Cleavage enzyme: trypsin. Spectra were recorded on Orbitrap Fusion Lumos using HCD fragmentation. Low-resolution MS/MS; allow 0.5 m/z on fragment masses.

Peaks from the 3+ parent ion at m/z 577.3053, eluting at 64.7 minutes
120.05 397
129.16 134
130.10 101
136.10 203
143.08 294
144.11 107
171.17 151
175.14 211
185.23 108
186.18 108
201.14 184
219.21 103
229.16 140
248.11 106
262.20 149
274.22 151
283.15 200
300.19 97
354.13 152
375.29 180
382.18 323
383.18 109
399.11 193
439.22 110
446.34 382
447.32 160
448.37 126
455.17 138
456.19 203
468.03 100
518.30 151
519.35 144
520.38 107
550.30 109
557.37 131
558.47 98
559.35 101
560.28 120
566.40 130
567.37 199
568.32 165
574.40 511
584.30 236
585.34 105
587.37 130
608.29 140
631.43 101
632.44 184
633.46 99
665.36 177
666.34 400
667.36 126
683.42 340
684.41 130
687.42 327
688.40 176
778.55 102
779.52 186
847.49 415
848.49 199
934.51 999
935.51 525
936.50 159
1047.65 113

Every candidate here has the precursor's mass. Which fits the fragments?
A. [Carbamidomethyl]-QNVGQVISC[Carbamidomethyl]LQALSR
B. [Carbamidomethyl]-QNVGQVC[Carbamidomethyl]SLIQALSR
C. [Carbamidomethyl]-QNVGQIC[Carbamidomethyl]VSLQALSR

Choose A, [Carbamidomethyl]-QNVGQVISC[Carbamidomethyl]LQALSR.

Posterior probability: 0.85
Identified fragments: 175.14 is y1; 262.20 is y2; 283.15 is b2-NH3; 300.19 is b2; 375.29 is y3; 382.18 is b3-NH3; 383.18 is b3-NH3 13C; 399.11 is b3 or b7 2+; 439.22 is b4-NH3; 446.34 is y4; 447.32 is y4 13C; 456.19 is b4; 468.03 is y8 2+; 557.37 is y5-NH3; 574.40 is y5; 584.30 is b5; 585.34 is b5 13C; 665.36 is b6-H2O; 666.34 is y12 2+ or b6-NH3; 683.42 is b6; 684.41 is b6 13C; 687.42 is y6; 688.40 is y6 13C; 778.55 is b14 2+; 847.49 is y7; 848.49 is y7 13C; 934.51 is y8; 935.51 is y8 13C; 1047.65 is y9